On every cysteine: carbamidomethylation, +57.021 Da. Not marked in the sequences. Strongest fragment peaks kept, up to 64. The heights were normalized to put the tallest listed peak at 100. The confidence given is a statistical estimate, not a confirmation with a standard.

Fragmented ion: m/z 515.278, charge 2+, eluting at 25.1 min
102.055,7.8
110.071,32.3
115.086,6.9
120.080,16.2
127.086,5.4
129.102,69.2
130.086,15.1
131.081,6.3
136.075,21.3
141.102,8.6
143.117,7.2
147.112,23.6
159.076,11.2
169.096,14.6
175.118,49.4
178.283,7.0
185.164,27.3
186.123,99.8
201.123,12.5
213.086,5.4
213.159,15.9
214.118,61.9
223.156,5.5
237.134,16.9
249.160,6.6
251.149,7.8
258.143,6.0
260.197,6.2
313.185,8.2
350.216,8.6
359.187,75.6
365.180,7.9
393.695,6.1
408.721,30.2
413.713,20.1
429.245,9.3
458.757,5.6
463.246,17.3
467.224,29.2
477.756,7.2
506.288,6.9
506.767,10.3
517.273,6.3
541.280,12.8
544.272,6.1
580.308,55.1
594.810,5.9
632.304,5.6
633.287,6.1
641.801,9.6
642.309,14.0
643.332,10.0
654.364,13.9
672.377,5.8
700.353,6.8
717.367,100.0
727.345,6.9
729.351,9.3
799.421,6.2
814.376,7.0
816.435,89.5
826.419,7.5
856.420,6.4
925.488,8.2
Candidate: NVVHLYER
Match probability: 98%
Alternative assignments: none found
PTMs: none
Molecular formula: C46H72N14O13
Intensity explained: 58%
Cleavages seen: 5 of 7
Observed mass: 1028.541 Da
Termini: one end was not made by the enzyme
Residues whose order the peaks leave open: N1-V2, Y6-E7
Annotated peaks:
102.06: immonium E
110.07: immonium H
136.08: immonium Y
175.12: y1+
186.12: a2+
214.12: b2+
223.16: int. HL-CO
237.13: int. VH
251.15: int. HL
313.19: b3+
350.22: int. VHL
359.19: y5++
408.72: y6++
467.22: y3+
506.77: precursor-NH3++
580.31: y4+
717.37: y5+
816.44: y6+

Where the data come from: The proteins were cleaved with trypsin. Instrument for these spectra: Orbitrap Fusion Lumos.